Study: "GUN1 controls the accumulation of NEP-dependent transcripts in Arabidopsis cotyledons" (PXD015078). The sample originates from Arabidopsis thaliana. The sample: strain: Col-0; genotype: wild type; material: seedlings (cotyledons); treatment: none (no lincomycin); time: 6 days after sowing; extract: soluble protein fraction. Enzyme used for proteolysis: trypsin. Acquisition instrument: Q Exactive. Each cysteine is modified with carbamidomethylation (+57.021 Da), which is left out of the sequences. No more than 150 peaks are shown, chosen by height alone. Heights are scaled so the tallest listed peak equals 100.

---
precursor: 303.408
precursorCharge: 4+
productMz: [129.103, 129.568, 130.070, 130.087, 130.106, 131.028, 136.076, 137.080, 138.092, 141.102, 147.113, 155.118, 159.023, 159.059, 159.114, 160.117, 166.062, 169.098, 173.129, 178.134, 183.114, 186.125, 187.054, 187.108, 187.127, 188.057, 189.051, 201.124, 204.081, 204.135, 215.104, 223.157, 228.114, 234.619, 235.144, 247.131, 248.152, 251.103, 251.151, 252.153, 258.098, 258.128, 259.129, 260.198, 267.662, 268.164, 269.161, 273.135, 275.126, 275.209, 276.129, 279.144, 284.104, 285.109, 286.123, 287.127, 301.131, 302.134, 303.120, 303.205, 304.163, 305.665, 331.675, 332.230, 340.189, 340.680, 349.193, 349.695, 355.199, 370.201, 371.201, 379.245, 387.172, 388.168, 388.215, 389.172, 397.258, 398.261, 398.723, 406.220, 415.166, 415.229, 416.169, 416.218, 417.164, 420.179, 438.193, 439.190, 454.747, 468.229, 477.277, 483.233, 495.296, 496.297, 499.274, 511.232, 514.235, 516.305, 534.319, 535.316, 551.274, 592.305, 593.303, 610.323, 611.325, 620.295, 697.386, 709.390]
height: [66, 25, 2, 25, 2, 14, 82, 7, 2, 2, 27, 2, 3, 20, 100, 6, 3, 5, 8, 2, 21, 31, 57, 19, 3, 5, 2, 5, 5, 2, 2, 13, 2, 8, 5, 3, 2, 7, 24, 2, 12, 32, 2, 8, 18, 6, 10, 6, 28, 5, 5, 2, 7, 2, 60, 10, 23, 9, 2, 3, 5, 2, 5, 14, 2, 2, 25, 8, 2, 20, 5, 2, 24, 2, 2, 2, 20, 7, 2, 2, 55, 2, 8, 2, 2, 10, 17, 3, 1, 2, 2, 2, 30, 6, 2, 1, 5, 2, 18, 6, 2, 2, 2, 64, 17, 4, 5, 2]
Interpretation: unidentified